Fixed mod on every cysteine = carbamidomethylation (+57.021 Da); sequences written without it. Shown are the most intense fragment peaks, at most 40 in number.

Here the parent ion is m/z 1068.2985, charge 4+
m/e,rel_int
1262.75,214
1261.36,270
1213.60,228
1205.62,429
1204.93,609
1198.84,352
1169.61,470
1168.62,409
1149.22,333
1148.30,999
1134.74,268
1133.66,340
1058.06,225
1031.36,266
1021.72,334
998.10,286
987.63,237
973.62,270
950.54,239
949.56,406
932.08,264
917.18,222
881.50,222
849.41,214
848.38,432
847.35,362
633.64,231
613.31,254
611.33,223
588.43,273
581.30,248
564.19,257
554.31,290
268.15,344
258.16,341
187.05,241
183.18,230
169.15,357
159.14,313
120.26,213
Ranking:
1. KPSFQPPPAAFPIAWNLLYADIASTSAHTIDKFQEQNR - 0.90
Formula: C197H293N51O56 | Calculated monoisotopic mass: 4269.1647 Da | Error: +0.0 ppm | Intensity explained: 42% | From protein: Tryptophan-rich sensory protein (MSMEG_1131, A0QRI7) | Protein positions: 37-74 | Protein's organism: Mycolicibacterium smegmatis | Measured neutral mass: 4269.165 Da | Residues the ladder does not order: K1-Q5, P6-A10, I13-N16, Y19-A20, S24-D31, K32-R38
What each peak is:
- 120.26: imm. F
- 159.14: imm. W
- 588.43: b(5)
- 633.64: b(12)++
- 881.50: y(15)++
- 917.18: y(16)++
- 932.08: b(17)++
- 949.56: y(7)
- 973.62: y(17)++
- 1021.72: b(10)
- 1031.36: y(18)++
- 1148.30: y(20)++
- 1168.62: b(11)
- 1204.93: y(21)++
- 1261.36: y(22)++

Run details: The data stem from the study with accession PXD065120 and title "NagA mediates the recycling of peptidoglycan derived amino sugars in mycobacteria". The origin of the sample is Mycolicibacterium smegmatis. Experimental condition: material: whole cells; medium: Middlebrook 7H9; time: mid-exponential phase (OD600 0.8); genotype: wild type. Proteolysis was carried out with trypsin. Instrument for these spectra: Orbitrap Fusion. The fragment scans are low resolution (about ±0.5 m/z).